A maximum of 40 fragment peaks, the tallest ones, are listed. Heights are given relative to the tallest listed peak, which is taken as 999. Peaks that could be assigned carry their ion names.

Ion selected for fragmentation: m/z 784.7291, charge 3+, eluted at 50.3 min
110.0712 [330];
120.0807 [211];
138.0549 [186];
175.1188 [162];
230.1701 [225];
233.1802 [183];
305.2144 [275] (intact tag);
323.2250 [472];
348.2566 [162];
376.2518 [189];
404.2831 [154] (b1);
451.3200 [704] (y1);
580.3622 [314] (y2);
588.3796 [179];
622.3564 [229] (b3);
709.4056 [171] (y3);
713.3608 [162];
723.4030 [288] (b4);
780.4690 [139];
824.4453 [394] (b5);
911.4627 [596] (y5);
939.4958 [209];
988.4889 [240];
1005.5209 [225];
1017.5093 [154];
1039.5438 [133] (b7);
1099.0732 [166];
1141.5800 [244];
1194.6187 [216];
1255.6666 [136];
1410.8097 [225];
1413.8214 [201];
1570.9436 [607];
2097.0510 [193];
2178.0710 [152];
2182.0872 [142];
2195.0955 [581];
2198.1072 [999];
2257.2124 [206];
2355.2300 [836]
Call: (+304.21)-VSMTTNTTDSVSDEEK(+304.21)
Match confidence: 0.99
PTMs: a TMTpro tag on the N-terminus and a TMTpro tag on K16
Bonds covered: 9 of 15
Taxon: Rattus norvegicus
Measured neutral mass: 2351.165 Da

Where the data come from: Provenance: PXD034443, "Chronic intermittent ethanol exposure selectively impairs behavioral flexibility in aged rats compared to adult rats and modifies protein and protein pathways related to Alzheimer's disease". Sample source (organism): Rattus norvegicus. The sample: material: hippocampus; time: aged (70 weeks old at start); tmt mix: ethanol gavage and water gavage rats; fraction: 17. The peptides come from proteins digested with trypsin. The data come from Q Exactive HF.